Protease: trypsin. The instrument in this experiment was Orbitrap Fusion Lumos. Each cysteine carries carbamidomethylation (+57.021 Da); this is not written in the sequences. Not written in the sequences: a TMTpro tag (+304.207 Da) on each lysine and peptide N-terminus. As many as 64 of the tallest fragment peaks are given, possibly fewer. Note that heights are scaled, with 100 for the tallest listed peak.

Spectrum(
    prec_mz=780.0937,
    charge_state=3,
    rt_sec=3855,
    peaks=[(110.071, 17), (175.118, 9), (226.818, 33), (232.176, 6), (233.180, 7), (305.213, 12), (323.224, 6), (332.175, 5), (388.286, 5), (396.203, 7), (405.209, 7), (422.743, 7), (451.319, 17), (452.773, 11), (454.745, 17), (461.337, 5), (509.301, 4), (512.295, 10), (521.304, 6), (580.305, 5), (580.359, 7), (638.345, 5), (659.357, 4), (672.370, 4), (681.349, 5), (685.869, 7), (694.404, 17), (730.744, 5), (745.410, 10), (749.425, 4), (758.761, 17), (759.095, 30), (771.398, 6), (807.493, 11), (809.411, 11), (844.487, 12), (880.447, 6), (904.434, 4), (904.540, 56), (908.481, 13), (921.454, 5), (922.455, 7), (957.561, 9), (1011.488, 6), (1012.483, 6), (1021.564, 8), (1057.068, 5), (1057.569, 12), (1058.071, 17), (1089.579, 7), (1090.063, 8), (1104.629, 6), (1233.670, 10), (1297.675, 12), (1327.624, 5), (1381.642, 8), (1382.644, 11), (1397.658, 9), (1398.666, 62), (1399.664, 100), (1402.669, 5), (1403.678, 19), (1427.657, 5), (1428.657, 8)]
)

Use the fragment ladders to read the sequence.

The uncharged mass of the precursor at m/z 780.0937 (3+) is 2337.259 Da.

y series, reading in from the C-terminus, initial value water plus a proton (19.018):
y1 451.319: +432.301 = K(+304.21)
y2 580.359: +129.040 = E
y3 694.404: +114.045 = N
y4 807.493: +113.089 = L/I
y5 904.540: +97.047 = P
From the end of the y ladder to the whole peptide (MH+): 1433.73 = an open gap

b ladder from the N-terminus, baseline proton = 1.007:
b2 580.305: +579.298 = a gap that fits M(+15.99) + Q, after taking off the terminal +304.21 (order open)
b3 681.349: +101.044 = T
b4 809.411: +128.062 = Q
b5 908.481: +99.070 = V
b6 1021.564: +113.083 = L/I
b8 1297.675: +276.111 = a gap that fits E + F (order open)

Joining the ladders at b 1297.675 and y 904.540: 137.06 = H

Combined: <579.298>TQVL<276.111>HPLNEK. These steps give only the mass of each gap. Mass does not tell L from I, so L stands for either.

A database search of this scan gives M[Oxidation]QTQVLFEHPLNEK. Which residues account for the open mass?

[TMTpro]-M[Oxidation]Q accounts for the 579.298 gap (calc. 579.301).
FE accounts for the 276.111 gap (calc. 276.111).
Calculated mass 2337.265 Da; observed 2337.259 Da.

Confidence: 0.99
Peak annotations: imm. H at 110.071, tag ion at 305.213, y1 at 451.319, y5^2 at 452.773, y6-H2O^2 at 512.295, y6^2 at 521.304, b2 at 580.305, y2 at 580.359, y8^2 at 659.357, b3 at 681.349, y3 at 694.404, b4-CH4SO at 745.410, precursor-CH4SO^3 at 758.761, precursor-CH4SO^3+i at 759.095, y4 at 807.493, b4 at 809.411, b5-CH4SO at 844.487, y5 at 904.540, b5 at 908.481, b6-CH4SO at 957.561, b6 at 1021.564, b7-CH4SO at 1104.629, b8-CH4SO at 1233.670, b8 at 1297.675
Probably mixed in: GFEGGQMPLYR (2+), giving y1 at 175.118, b2 at 509.301, b3 at 638.345, b6 at 880.447, y8 at 921.454, b7 at 1011.488